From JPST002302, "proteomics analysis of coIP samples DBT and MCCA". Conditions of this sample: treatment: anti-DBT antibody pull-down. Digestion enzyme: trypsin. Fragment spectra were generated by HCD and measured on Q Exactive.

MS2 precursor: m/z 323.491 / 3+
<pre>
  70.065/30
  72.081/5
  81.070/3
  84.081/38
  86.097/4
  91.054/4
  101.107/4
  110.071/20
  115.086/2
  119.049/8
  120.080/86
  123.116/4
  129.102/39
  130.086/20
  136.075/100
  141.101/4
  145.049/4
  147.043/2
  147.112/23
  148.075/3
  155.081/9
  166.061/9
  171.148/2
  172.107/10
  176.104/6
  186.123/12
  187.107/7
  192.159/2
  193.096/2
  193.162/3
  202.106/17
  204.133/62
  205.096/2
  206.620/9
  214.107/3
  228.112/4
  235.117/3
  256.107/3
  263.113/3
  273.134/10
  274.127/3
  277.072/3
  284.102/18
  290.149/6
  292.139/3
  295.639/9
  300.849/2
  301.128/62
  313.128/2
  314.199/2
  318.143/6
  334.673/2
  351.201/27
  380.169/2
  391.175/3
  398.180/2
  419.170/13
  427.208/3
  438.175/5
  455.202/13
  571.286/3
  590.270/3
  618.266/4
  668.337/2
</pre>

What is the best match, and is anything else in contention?
* YHPGYFGK: confident

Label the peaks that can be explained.
imm. Y (136.075) | imm. F (120.080) | b(2) (301.128) | y(2) (204.133) | y(1)-H2O (129.102) | imm. K-NH3 (84.081) | imm. P (70.065) | y(3) (351.201) | y(1) (147.112) | imm. H (110.071) | y(1)-NH3 (130.086) | b(4) (455.202) | y(2)-H2O (186.123) | a(2) (273.134) | int PG (155.081) | y(2)-NH3 (187.107) | int PGY (318.143) | y(3)²⁺ (176.104) | b(5) (618.266) | imm. K (101.107) | int HP (235.117) | int HPG (292.139) | y(5) (571.286) | a(5) (590.270) | a(4) (427.208) | b(3) (398.180) | int FG (205.096) | y(6)²⁺ (334.673) | b(3)-H2O (380.169) | y(6) (668.337)

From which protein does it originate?
Large ribosomal subunit protein uL15 (Rpl27a, P14115), residues 48 to 55.

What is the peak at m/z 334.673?
The peak at m/z 334.673 is assigned to y(6)²⁺, which represents the last 6 residues (PGYFGK), charge 2+.